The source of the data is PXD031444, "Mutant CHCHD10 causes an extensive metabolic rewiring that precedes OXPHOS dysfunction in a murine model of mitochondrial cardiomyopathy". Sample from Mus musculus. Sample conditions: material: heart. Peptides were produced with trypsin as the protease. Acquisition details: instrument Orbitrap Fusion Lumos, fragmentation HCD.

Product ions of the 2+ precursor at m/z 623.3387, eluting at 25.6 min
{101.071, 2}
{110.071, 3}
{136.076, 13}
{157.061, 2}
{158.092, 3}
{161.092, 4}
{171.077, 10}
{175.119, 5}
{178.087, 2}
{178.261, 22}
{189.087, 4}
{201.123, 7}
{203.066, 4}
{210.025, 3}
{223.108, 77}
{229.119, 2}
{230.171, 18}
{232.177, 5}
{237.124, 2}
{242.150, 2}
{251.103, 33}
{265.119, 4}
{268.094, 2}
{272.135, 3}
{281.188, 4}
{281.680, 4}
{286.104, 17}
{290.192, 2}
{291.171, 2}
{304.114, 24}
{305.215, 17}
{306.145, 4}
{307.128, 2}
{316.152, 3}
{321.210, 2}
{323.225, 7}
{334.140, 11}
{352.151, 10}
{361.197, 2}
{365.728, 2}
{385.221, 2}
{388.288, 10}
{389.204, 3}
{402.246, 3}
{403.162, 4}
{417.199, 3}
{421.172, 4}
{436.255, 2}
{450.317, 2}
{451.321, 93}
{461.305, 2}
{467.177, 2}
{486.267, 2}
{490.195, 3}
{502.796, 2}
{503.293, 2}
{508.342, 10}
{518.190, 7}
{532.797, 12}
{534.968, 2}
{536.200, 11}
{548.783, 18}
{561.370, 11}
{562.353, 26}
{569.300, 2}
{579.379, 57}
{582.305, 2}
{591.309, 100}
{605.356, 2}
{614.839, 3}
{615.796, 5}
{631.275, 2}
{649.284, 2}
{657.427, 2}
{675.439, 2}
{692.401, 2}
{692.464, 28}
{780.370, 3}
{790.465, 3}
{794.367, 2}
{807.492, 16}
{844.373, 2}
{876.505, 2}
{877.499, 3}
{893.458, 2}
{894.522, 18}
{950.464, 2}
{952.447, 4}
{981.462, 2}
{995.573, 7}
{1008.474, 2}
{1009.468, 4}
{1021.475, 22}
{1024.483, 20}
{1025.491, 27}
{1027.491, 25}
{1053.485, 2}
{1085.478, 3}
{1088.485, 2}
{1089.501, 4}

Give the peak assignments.
451.321 -> y1+ | 579.379 -> y2+ | 692.464 -> y3+ | 807.492 -> y4+ | 894.522 -> y5+ | 995.573 -> y6+ | 251.103 -> b2+ | 352.151 -> b3+ | 561.370 -> y2-H2O+ | 562.353 -> y2-NH3+ | 675.439 -> y3-NH3+ | 790.465 -> y4-NH3+ | 876.505 -> y5-H2O+ | 877.499 -> y5-NH3+ | 334.140 -> b3-H2O+ | 421.172 -> b4-H2O+ | 536.200 -> b5-H2O+ | 649.284 -> b6-H2O+ | 223.108 -> a2+ | 161.092 -> int(TS-CO) | 171.077 -> int(TS-H2O) | 189.087 -> int(TS) | 201.123 -> int(DL-CO) | 203.066 -> int(SD) | 229.119 -> int(DL) | 237.124 -> int(YT-CO) | 242.150 -> int(LQ) | 265.119 -> int(YT) | 286.104 -> int(TSD-H2O) | 304.114 -> int(TSD) | 316.152 -> int(SDL) | 417.199 -> int(TSDL) | 467.177 -> int(YTSD) | 101.071 -> imm(Q) | 136.076 -> imm(Y) | 305.215 -> intact tag

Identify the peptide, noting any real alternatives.
SYTSDLQK(+304.21)
Est. probability: 99%
Other possibilities: none close

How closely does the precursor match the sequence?
Calculation gives m/z 623.3359, hence an error of +4.4 ppm.

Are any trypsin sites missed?
Zero.

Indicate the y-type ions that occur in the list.
y1, y2, y3, y4, y5 and y6.